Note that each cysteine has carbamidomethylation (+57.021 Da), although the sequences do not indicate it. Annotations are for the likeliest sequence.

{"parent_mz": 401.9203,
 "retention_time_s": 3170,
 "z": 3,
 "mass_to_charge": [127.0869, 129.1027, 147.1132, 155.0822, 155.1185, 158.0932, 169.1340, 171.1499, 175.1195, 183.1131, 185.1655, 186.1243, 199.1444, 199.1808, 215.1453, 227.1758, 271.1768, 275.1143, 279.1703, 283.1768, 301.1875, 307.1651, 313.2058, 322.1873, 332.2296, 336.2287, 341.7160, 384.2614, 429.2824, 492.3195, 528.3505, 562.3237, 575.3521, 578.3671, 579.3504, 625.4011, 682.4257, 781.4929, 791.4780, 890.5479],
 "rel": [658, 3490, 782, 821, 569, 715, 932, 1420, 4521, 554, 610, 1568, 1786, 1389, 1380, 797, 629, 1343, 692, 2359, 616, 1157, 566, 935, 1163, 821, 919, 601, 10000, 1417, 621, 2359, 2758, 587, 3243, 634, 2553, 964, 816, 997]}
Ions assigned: y4+ at 429.2824, y1-H2O+ at 129.1027, b6+ at 579.3504, y7+ at 682.4257, PGK internal at 283.1768, b6-NH3+ at 562.3237, VV internal at 199.1444, GK internal at 186.1243, VV-CO internal at 171.1499, IL-CO internal at 199.1808, y4++ at 215.1453, y3+ at 332.2296, b3-NH3+ at 307.1651, y8+ at 781.4929, y7++ at 341.7160, GP internal at 155.0822, IL internal at 227.1758, y1+ at 147.1132, GP-CO internal at 127.0869, y6+ at 625.4011, y5+ at 528.3505, y6++ at 313.2058, a2+ at 183.1131
Suggested sequence: N(-17.03)ILVVGPVPGKK
Confidence: 70%
Could also be: something unlisted (30%)
Neutral mass: 1202.739 Da

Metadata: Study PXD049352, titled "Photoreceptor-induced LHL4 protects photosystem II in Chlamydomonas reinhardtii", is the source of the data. Sample organism: Chlamydomonas reinhardtii. Peptides were generated by digestion with trypsin. Measured on Orbitrap Exploris 480.